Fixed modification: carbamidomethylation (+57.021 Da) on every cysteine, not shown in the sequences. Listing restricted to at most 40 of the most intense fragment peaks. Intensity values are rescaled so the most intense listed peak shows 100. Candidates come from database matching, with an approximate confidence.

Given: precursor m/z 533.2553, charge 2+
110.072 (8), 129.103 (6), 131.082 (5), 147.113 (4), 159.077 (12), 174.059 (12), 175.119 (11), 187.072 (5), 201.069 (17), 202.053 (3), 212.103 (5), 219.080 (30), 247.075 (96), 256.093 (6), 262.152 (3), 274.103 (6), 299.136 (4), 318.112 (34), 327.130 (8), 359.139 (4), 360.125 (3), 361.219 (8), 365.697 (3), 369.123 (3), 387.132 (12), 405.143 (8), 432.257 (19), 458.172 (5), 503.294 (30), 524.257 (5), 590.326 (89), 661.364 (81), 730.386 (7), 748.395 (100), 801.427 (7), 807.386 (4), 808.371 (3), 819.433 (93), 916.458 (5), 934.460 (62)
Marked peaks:
m/z 175.119: y1+ +R
m/z 361.219: y3+ +SV
m/z 432.257: y4+ +A
m/z 503.294: y5+ +A
m/z 590.326: y6+ +S
m/z 661.364: y7+ +A
m/z 748.395: y8+ +S
m/z 819.433: y9+ +A
m/z 934.460: y10+ +D
m/z 247.075: b2+ +MD
m/z 318.112: b3+ +A
m/z 405.143: b4+ +S
m/z 730.386: y8-H2O+
m/z 365.697: y8-H2O++
m/z 801.427: y9-H2O+
m/z 387.132: b4-H2O+
m/z 458.172: b5-H2O+
m/z 219.080: a2+
m/z 131.082: AS-CO internal
m/z 159.077: AS internal
m/z 187.072: DA internal
m/z 256.093: DAS-H2O internal
m/z 274.103: DAS internal
Match: MDASASAASVR (0.99)
Modifications: none; Chemical formula: C41H72N14O17S; Monoisotopic mass: 1064.4921 Da; Precursor error: +3.7 ppm; Taxon: Mus musculus; Precursor neutral mass: 1064.496 Da; Order taken from the database: S9-V10

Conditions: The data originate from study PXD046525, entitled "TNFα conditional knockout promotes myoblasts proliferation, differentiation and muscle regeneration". Sampled organism(s): Mus musculus. Conditions of this sample: material: primary myoblasts; genotype: floxed control (Tnf flox); time: 2 days differentiation; extract: cytoplasmic protein fraction. Peptides were generated by digestion with trypsin. Fragment spectra were generated by HCD and measured on Orbitrap Exploris 480.